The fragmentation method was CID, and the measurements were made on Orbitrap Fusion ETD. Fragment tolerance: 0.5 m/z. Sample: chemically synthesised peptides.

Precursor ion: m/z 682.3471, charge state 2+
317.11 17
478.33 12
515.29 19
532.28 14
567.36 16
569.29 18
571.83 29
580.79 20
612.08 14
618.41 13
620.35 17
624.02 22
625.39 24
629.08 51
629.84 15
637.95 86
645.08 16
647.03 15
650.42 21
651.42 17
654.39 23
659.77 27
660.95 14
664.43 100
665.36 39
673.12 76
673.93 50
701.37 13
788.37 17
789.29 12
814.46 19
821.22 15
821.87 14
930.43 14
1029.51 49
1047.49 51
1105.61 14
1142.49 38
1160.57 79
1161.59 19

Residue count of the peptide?
12 residues long.

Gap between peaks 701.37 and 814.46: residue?
That is a gap of 113.09, so it matches leucine or isoleucine (L/I) (residue mass 113.08).

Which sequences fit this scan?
{"EESGFLREVLNA": "near certain"}

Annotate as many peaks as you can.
{"y3": 317.11, "b5-18": 532.28, "b10^2": 580.79, "b11^2": 637.95, "p-18^2": 673.12, "y6": 701.37, "y7": 814.46, "b8-18": 930.43, "b9-18": 1029.51, "b9": 1047.49, "y10": 1105.61, "b10-18": 1142.49, "b10": 1160.57, "b10 isotope": 1161.59}